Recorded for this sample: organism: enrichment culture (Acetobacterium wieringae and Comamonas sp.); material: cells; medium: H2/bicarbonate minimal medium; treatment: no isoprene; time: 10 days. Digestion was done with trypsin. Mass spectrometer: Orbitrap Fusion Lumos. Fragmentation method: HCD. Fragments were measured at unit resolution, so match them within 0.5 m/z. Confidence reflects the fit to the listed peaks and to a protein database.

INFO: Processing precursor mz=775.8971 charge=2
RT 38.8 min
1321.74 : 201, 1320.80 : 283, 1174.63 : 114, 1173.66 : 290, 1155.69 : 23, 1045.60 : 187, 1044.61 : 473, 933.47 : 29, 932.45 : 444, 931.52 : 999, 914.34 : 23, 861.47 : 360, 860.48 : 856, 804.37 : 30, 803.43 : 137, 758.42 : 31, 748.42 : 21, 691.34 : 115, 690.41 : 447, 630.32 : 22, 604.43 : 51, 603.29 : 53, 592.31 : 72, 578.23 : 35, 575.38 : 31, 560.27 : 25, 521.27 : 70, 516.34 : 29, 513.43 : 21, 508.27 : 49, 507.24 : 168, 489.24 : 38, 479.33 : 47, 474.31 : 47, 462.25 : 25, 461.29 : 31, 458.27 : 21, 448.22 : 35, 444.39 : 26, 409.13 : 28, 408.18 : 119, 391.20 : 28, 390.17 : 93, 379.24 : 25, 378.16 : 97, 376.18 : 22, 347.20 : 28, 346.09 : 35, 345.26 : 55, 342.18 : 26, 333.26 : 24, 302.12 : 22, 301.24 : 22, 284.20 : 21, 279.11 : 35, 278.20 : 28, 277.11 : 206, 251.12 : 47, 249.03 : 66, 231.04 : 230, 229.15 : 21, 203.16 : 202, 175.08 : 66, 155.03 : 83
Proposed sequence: VMFEIAGISEEVAR
ID confidence: 0.99
PTMs: none | Chemical formula: C68H111N17O22S | Calculated mass: 1549.7810 Da | Mass error: -0.9 ppm | Intensity explained: 76% | Bond coverage: 11 of 13 | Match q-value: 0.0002 | Observed mass: 1549.780 Da
Ion assignments: 175.08 [y1], 345.26 [y3], 474.31 [y4], 603.29 [y5], 690.41 [y6], 803.43 [y7], 860.48 [y8], 931.52 [y9], 1044.61 [y10], 1173.66 [y11], 1320.80 [y12], 231.04 [b2], 378.16 [b3], 507.24 [b4], 691.34 [b6], 748.42 [b7], 229.15 [y2-NH3], 1155.69 [y11-H2O], 489.24 [b4-H2O], 203.16 [a2], 479.33 [a4], 592.31 [a5], 379.24 [b3 isotope], 508.27 [b4 isotope], 804.37 [y7 isotope], 932.45 [y9 isotope], 1045.60 [y10 isotope], 1174.63 [y11 isotope], 1321.74 [y12 isotope]